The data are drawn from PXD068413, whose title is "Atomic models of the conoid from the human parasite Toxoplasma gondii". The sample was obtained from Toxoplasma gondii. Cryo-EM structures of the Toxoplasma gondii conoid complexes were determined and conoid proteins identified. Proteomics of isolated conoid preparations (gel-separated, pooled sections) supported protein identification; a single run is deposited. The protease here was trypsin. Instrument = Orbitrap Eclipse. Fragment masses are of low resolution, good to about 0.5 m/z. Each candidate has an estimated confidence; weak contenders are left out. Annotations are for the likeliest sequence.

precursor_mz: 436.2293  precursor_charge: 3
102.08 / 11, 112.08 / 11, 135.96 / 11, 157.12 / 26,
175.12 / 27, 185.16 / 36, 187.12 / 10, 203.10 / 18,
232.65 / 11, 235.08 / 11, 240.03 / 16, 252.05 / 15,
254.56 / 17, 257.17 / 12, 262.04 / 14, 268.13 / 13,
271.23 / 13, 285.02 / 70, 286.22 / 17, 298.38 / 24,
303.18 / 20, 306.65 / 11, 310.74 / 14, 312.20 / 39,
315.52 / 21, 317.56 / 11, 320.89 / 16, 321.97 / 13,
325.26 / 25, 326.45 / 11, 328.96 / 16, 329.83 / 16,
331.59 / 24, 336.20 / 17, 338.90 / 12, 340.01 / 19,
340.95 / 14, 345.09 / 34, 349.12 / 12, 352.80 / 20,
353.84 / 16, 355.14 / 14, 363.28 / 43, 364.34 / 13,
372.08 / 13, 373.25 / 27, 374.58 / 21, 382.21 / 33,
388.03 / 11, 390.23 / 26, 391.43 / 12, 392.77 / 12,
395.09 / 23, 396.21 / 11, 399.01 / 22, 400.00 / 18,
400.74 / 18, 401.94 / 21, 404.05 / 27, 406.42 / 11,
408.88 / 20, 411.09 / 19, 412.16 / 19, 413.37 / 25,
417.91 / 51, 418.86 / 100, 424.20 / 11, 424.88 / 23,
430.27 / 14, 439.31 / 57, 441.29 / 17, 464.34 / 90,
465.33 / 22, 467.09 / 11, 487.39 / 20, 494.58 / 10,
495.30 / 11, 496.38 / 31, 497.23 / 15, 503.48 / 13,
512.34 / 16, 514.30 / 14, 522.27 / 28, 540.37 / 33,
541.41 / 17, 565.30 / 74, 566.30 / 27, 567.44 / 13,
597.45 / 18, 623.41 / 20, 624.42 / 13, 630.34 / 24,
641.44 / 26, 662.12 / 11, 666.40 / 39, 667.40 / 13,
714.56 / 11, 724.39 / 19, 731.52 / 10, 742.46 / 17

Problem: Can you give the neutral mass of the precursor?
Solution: 1305.666 Da, obtained as 3 × (m/z − 1.00728).

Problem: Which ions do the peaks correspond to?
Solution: 175.12 (y1+ +R); 363.28 (y3+ +TS); 464.34 (y4+ +T); 565.30 (y5+ +T); 666.40 (y6+ +T); 382.21 (b3+ +RQP); 439.31 (b4+ +G); 540.37 (b5+ +T); 641.44 (b6+ +T); 742.46 (b7+ +T); 157.12 (y1-H2O+); 312.20 (b6-H2O++); 364.34 (y3+ 13C); 465.33 (y4+ 13C); 566.30 (y5+ 13C); 667.40 (y6+ 13C)

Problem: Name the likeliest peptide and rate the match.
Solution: RQPGTTTTTTSR, 0.99

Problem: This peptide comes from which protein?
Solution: p35 surface antigen (Q9GSE9), residues 210 to 221; it is shared, with other genes numbering 2.

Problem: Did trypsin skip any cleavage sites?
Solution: Uncut after R1; total 1.

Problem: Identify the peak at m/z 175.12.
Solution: For m/z 175.12, the assignment is y1+: the last residue (R), charge 1+.

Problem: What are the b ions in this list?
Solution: b3, b4, b5, b6 and b7.